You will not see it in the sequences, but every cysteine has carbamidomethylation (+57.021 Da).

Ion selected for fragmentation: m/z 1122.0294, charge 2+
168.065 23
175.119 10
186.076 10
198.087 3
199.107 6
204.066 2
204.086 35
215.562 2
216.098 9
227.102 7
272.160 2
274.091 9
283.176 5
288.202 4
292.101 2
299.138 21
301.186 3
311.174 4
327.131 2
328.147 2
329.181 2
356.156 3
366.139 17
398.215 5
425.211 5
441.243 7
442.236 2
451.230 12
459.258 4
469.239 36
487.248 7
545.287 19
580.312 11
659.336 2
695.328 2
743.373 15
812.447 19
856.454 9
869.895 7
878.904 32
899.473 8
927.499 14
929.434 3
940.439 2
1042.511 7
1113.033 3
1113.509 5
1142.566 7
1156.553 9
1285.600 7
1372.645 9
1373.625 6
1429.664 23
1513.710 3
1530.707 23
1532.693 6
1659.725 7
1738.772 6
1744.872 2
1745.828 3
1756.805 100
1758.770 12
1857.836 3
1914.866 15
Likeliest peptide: GGTLGTPQ[+0.9840]TGSENDALYEYLR
Reliability: very high
Modified residues: deamidation on Q8
Monoisotopic mass: 2242.0390 Da
Mass error: +2.4 ppm
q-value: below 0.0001
Protein: Tetranectin (CLEC3B, P05452)
Location: 102-122
Residues whose order the peaks leave open: G1-T3, E18-Y19
Ions assigned: 175.119 = y1, 198.087 = b3-H2O, 199.107 = TP internal, 216.098 = b3, 227.102 = PQ[+0.9840] internal, 272.160 = GTL internal, 288.202 = y2, 301.186 = a4, 311.174 = b4-H2O, 329.181 = b4, 459.258 = a6, 469.239 = b6-H2O, 487.248 = b6, 580.312 = y4, 695.328 = b8-H2O, 743.373 = y5, 856.454 = y6, 869.895 = y15-H2O 2+, 878.904 = y15 2+, 927.499 = y7, 929.434 = y16 2+, 940.439 = b11-H2O, 1042.511 = y8, 1113.033 = precursor-H2O 2+, 1113.509 = precursor-NH3 2+, 1156.553 = y9, 1285.600 = y10, 1372.645 = y11, 1429.664 = y12, 1513.710 = y13-NH3, 1530.707 = y13, 1659.725 = y14, 1738.772 = y15-H2O, 1756.805 = y15, 1857.836 = y16, 1914.866 = y17

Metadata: Organism(s): Homo sapiens. The protease used was trypsin. The experiment used Q Exactive HF as its mass spectrometer.